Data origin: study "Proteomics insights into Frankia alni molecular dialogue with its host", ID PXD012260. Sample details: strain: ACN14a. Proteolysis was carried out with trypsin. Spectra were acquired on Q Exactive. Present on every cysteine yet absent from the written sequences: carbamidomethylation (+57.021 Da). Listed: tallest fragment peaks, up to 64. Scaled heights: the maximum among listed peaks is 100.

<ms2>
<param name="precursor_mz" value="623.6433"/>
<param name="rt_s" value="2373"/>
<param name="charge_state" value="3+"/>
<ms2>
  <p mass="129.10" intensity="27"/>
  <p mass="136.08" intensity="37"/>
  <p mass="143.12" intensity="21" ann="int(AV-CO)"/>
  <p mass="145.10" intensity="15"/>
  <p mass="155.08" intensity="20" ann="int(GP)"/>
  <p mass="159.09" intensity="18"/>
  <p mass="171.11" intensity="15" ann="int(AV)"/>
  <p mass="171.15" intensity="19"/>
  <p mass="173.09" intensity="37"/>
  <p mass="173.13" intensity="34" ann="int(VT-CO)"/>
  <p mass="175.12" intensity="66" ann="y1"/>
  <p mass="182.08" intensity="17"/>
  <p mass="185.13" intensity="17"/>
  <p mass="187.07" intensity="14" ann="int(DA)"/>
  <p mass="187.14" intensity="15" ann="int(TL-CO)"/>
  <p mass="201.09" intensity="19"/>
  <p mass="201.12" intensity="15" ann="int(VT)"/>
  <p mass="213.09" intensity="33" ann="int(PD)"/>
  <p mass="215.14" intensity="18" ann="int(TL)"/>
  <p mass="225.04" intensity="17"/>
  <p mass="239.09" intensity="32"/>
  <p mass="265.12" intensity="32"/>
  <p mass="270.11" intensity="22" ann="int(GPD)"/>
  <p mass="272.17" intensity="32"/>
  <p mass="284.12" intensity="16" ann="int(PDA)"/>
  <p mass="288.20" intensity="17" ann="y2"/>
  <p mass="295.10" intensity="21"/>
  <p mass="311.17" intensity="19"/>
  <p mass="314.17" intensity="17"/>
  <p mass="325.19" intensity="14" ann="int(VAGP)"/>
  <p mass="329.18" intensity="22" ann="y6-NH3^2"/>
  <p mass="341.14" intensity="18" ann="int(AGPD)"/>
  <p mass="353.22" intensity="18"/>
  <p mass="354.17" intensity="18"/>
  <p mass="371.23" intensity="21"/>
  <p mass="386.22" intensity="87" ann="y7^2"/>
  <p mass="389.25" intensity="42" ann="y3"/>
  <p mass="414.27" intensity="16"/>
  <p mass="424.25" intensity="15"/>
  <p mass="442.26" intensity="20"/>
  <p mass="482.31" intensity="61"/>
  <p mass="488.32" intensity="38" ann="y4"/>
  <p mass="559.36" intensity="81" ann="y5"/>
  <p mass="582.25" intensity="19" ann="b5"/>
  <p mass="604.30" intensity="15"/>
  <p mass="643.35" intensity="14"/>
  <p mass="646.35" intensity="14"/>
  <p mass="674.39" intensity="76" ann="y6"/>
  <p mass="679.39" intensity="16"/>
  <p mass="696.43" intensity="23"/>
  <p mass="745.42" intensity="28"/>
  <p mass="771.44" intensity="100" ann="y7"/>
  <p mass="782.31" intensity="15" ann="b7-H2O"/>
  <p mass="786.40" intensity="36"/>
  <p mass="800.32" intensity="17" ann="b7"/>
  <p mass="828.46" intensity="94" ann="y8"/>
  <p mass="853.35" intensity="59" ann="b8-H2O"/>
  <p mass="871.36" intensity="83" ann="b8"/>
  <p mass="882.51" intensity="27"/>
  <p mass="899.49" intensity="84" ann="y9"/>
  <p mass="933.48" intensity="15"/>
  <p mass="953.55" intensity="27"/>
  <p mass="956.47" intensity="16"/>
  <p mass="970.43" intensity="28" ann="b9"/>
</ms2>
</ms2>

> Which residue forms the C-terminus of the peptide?
The residue is arginine (R).

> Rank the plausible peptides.
1. VDEHTMSAVAGPDAVTLR (99%)

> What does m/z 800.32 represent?
The signal at m/z 800.32 is annotated b7: the first 7 residues (VDEHTMS), charge 1+.

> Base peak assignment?
That peak, m/z 771.44, is y7: the last 7 residues (PDAVTLR), charge 1+.

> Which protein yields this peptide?
Trehalase (FRAAL4527, Q0RH64), residues 133 to 150.

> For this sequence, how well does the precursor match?
The m/z calculates to 623.6439, so the error is -0.9 ppm.